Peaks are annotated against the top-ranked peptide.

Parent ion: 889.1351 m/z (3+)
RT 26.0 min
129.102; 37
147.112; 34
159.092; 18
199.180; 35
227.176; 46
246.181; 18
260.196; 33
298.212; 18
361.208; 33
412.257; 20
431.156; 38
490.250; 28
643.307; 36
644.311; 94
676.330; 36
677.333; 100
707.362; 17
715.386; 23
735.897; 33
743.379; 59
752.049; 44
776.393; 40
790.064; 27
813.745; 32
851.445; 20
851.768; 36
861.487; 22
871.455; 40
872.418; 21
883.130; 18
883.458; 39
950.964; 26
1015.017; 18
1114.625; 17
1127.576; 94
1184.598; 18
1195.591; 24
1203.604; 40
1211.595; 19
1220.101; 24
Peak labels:
y1-H2O 129.10
y1 147.11
a2 199.18
b2 227.18
y2 260.20
b3 298.21
b4 412.26
y12 2+ 735.90
y20 3+ 790.06
y21 3+ 813.75
precursor-H2O 3+ 883.13
precursor-NH3 3+ 883.46
y16 2+ 950.96
y17 2+ 1015.02
y19 2+ 1127.58
y20 2+ 1184.60
b11 1195.59
b21 2+ 1203.60
y21-NH3 2+ 1211.60
y21 2+ 1220.10
Peptide: ILANPQKDEADIAQQRENIEELK
Conf.: 90%
Chemical formula: C113H189N33O41
Theoretical neutral mass: 2664.3719 Da
Mass error: +4.3 ppm
Cleavages seen: 8 of 22
From protein: Pyruvate flavodoxin/ferredoxin oxidoreductase domain protein (Amuc_0799, B2UQ98)
Protein positions: 929-951
Protein's organism: Akkermansia muciniphila
Order not fixed by the main ion series: P5-Q6, D8-D11, I12-E21

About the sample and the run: The sample derives from Akkermansia muciniphila ATCC BAA-835. Recorded for this sample: strain: MucT (ATCC BAA-835); material: cells; medium: basal medium; treatment: vehicle control; time: 21 h. Peptides were produced with trypsin as the protease. Spectra from Orbitrap Exploris 480, fragmentation method HCD.